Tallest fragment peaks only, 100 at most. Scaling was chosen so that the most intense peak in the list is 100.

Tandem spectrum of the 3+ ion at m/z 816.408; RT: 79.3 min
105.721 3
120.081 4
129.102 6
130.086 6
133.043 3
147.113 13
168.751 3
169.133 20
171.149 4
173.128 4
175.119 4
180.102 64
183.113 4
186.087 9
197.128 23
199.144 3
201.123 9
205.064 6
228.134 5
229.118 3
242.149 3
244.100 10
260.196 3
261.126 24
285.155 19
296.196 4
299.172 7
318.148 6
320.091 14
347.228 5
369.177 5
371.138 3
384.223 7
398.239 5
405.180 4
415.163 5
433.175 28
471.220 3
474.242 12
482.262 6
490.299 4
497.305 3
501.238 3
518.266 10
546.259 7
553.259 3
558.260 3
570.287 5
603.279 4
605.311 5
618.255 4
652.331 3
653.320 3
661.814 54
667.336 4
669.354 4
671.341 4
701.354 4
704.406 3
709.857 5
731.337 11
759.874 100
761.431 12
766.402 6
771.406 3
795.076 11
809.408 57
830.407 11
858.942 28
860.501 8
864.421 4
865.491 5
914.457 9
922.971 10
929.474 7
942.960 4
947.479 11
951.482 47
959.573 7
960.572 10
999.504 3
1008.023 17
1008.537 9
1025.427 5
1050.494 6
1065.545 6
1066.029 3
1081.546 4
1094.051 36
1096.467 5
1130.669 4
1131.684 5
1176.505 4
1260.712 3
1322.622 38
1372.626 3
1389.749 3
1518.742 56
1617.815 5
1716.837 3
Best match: LM[Oxidation]GDLGQVVPVPYDARDEESIK
How sure: firm
Modifications: oxidation on M2 | Chemical formula: C106H171N27O37S | Source protein: NAD-dependent epimerase/dehydratase domain-containing protein (AXG93_392s1180, A0A176WRN6) | Protein positions: 103-124 | Organism: Marchantia polymorpha | Neutral mass: 2446.202 Da
Ion assignments: 147.113 (y1 +K), 260.196 (y2 +I), 347.228 (y3 +S), 605.311 (y5 +EE), 947.479 (y8 +ARD), 474.242 (y8(2+)), 1322.622 (y11 +PYD), 661.814 (y11(2+)), 1518.742 (y13 +PV), 759.874 (y13(2+)), 1617.815 (y14 +V), 809.408 (y14(2+)), 858.942 (y15(2+) +V), 922.971 (y16(2+) +Q), 951.482 (y17(2+) +G), 1008.023 (y18(2+) +L), 1065.545 (y19(2+) +D), 1094.051 (y20(2+) +G), 261.126 (b2 +LM[Oxidation]), 318.148 (b3 +G), 433.175 (b4 +D), 546.259 (b5 +L), 603.279 (b6 +G), 731.337 (b7 +Q), 830.407 (b8 +V), 929.474 (b9 +V), 129.102 (y1-H2O), 130.086 (y1-NH3), 914.457 (y16-NH3(2+)), 942.960 (y17-NH3(2+)), 999.504 (y18-NH3(2+)), 197.128 (b2-CH4SO), 369.177 (b4-CH4SO), 415.163 (b4-H2O), 482.262 (b5-CH4SO), 667.336 (b7-CH4SO), 405.180 (a4), 518.266 (a5), 795.076 (parent-CH4SO(3+)), 171.149 (internal VV-CO), 173.128 (internal SI-CO), 183.113 (internal SI-H2O), 186.087 (internal GQ), 199.144 (internal VV), 201.123 (internal SI), 205.064 (internal M[Oxidation]G), 228.134 (internal QV), 229.118 (internal DL), 285.155 (internal GQV), 296.196 (internal VVP), 299.172 (internal LGQ), 320.091 (internal M[Oxidation]GD), 384.223 (internal GQVV), 398.239 (internal LGQV)

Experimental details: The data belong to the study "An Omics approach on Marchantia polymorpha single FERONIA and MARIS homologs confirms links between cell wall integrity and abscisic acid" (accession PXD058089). The biological material was derived from Marchantia polymorpha. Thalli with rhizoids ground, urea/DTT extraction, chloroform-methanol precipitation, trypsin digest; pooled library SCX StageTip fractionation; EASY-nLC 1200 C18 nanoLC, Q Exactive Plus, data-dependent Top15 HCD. Protease for the digest: trypsin. Instrument: Q Exactive Plus (fragmentation by HCD).